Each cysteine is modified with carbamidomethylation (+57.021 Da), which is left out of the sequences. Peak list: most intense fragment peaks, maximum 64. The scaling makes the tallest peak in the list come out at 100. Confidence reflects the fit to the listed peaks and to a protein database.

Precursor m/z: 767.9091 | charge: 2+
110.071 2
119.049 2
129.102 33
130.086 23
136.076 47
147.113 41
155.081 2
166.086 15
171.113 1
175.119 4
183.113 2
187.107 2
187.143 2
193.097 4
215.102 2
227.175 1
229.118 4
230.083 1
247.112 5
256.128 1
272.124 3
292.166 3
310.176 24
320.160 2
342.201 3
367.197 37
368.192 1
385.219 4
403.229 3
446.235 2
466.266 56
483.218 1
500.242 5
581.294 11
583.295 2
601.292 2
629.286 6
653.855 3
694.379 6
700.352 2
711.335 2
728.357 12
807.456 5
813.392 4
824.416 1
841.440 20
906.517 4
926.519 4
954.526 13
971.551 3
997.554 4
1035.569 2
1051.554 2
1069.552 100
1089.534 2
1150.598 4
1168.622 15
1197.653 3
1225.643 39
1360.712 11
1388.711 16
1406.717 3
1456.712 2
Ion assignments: 1069.552 is b(9), 466.266 is y(4), 136.076 is imm(Y), 147.113 is y(1), 1225.643 is b(11), 367.197 is y(3), 129.102 is y(1)-H2O, 310.176 is y(2), 130.086 is y(1)-NH3, 841.440 is b(7), 1388.711 is b(12), 1168.622 is b(10), 954.526 is b(8), 728.357 is b(6), 1360.712 is a(12), 581.294 is y(5), 629.286 is b(5), 694.379 is y(6), 807.456 is y(7), 500.242 is b(4), 385.219 is b(3), 229.118 is b(2), 1150.598 is y(10), 653.855 is y(11)++, 292.166 is y(2)-H2O, 1197.653 is a(11), 272.124 is DVG internal, 342.201 is EVL internal, 1035.569 is y(9), 711.335 is b(6)-NH3, 187.107 is DV-CO internal, 601.292 is a(5), 215.102 is DV internal, 320.160 is VGY internal, 824.416 is b(7)-NH3, 368.192 is b(3)-NH3, 483.218 is b(4)-NH3, 227.175 is LL internal
Top hit: IDRDEVLLDVGYK
Est. probability: 0.99
Error: -0.1 ppm
Share of listed intensity explained: 88%
Precursor neutral mass: 1533.804 Da

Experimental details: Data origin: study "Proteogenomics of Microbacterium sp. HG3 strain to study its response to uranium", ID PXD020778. organism=Microbacterium sp. The sample: strain: HG3. Proteins were subjected to digestion with trypsin. Source instrument: Q Exactive HF.